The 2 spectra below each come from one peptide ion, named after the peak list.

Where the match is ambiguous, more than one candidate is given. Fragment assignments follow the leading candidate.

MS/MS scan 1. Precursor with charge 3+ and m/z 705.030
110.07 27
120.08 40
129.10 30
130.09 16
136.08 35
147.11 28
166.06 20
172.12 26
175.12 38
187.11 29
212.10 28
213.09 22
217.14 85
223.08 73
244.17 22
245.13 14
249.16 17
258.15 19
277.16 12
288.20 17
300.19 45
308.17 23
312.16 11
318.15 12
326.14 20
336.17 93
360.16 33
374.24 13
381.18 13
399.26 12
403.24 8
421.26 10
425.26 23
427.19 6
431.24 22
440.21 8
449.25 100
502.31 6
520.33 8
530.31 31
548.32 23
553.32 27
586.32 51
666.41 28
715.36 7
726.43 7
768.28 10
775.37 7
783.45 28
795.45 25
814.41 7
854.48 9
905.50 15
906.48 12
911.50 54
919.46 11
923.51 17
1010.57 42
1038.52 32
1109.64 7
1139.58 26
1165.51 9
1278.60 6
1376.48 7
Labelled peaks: y1 +R at 175.12, y2 +I at 288.20, y3 +H at 425.26, y4 +Q at 553.32, y5 +L at 666.41, y6 +E at 795.45, y7 +Q at 923.51, y8 +D at 1038.52, y9 +T at 1139.58, b1 +[+27.9949]-H at 166.06, b2 +G at 223.08, b3 +L at 336.17, b4 +L at 449.25, b5 +V at 548.32, y7-H2O at 905.50, y7-NH3 at 906.48, b3-H2O at 318.15, b4-H2O at 431.24, b5-H2O at 530.31, a3 at 308.17, a4 at 421.26, a5 at 520.33, PN internal at 212.10, PNN internal at 326.14, Imm-H at 110.07
First choice: [+27.9949]-HGLLVPNNTTDQELQHIR
Confidence: 0.90
Elemental formula: C90H145N29O30 | Protein match: Eukaryotic translation initiation factor 6 (Eif6, O55135)

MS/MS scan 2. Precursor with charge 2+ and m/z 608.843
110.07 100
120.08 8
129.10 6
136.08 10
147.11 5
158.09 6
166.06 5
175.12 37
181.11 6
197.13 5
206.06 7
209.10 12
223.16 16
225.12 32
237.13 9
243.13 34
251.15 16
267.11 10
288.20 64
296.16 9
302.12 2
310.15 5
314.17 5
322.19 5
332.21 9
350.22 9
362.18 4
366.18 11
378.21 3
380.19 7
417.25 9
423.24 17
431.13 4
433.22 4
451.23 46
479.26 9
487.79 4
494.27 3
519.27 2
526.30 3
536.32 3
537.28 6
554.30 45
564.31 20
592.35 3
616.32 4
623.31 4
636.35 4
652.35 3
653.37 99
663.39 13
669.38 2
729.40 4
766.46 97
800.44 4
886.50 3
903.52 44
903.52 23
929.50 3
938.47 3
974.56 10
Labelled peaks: y1 +R at 175.12, y2 +L at 288.20, y3 +E at 417.25, y4 +H at 554.30, y5 +V at 653.37, y6 +L at 766.46, y7 +H at 903.52, y8 +A at 974.56, b2 +[+27.9949]-IT at 243.13, b3 +A at 314.17, b4 +H at 451.23, b5 +L at 564.31, b6 +V at 663.39, b7 +H at 800.44, y1-NH3 at 158.09, y4-NH3 at 537.28, b2-H2O at 225.12, b3-H2O at 296.16, b4-H2O at 433.22, a4 at 423.24, a5 at 536.32, AH-CO internal at 181.11, AH internal at 209.10, HL-CO internal at 223.16, VH internal at 237.13, HL internal at 251.15, HE internal at 267.11, TAH internal at 310.15, AHL internal at 322.19, HLV internal at 350.22, HEL-H2O internal at 362.18, VHE internal at 366.18, HEL internal at 380.19, LVHE internal at 479.26, Imm-H at 110.07
First choice: [+27.9949]-ITAHLVHELR
Confidence: 0.90
Elemental formula: C54H89N17O15 | Protein match: 3-ketoacyl-CoA thiolase, mitochondrial (Acaa2, Q8BWT1)

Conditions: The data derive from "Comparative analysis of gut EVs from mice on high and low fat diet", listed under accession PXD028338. Sample organism: Mus musculus. Experimental condition: material: small intestine-derived extracellular vesicles; treatment: high-fat diet; extract: ultracentrifugation and sucrose cushion EV pellet. Proteolysis: trypsin. Spectrometer: Q Exactive HF.